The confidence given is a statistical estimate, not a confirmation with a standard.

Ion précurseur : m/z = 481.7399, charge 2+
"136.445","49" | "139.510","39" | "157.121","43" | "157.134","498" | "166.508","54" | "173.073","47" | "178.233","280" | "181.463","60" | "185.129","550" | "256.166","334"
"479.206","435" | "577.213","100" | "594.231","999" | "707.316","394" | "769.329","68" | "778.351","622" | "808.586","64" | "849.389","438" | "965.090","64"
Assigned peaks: 479.206 is y4 | 594.231 is y5 +N(+0.98) | 707.316 is y6 +I | 778.351 is y7 +A | 849.389 is y8 +A | 185.129 is b2 +IA | 256.166 is b3 +A | 157.134 is a2
Best candidate: IAAIN(+0.98)SC(+57.02)GR (99%)
Modified residues: deamidation on N5 and carbamidomethylation on C7 | Elemental formula: C38H67N13O14S | Theoretical neutral mass: 961.4651 Da | Error: +0.1 ppm | Bond coverage: 5 of 8 | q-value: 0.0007 | Observed mass: 961.465 Da | Residues whose order the peaks leave open: S6-R9

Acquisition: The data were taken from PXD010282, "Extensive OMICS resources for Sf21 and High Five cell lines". The study's record names Spodoptera frugiperda and Trichoplusia ni. Sample conditions: strain: High Five; material: cells; extract: tryptic peptides, high pH reversed-phase prefractionated; method: MaxQuant Andromeda peak list, HCD FTMS. The peptides come from proteins digested with trypsin. Charge deconvolution was applied to those fragments whose charge was readable.